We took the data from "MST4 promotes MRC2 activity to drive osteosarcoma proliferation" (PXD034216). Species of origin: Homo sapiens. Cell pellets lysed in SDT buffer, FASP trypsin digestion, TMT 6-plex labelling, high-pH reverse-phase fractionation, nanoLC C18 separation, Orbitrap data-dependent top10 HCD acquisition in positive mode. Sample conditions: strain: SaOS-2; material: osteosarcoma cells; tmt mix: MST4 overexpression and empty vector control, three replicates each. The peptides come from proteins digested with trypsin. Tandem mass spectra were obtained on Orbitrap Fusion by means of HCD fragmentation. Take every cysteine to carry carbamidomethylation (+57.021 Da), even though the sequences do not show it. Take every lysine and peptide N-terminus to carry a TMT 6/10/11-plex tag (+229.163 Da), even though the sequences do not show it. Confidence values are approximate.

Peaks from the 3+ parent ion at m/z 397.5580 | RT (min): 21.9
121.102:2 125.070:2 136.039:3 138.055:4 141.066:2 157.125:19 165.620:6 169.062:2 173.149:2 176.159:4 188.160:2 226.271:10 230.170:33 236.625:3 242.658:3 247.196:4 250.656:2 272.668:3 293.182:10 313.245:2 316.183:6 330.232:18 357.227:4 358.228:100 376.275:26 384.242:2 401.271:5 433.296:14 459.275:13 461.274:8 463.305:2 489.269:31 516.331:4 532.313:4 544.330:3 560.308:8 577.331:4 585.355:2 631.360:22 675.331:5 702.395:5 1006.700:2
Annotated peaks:
| m/z | ion |
|---|---|
| 376.28 | y_1 +K |
| 433.30 | y_2 +G |
| 516.33 | y_3 +T(-18.01) |
| 631.36 | y_4 +D |
| 316.18 | y_4++ |
| 702.40 | y_5 +A |
| 358.23 | b_1 +Q |
| 489.27 | b_2 +M |
| 560.31 | b_3 +A |
| 675.33 | b_4 +D |
| 330.23 | a_1 |
| 461.27 | a_2 |
| 532.31 | a_3 |
| 141.07 | internal T(-18.01)G |
| 230.17 | intact tag |
Candidate sequences:
* QMADT(-18.01)GK (prob. 90%)
PTMs: dehydration on T5 | Calculated monoisotopic mass: 1189.6531 Da | Mass error: -0.8 ppm | Bonds covered: 6 of 6 | Protein: Heterogeneous nuclear ribonucleoprotein U (HNRNPU, Q00839) | Location: 545-551 | Protein's organism: Homo sapiens | Precursor neutral mass: 1189.652 Da | Order taken from the database: none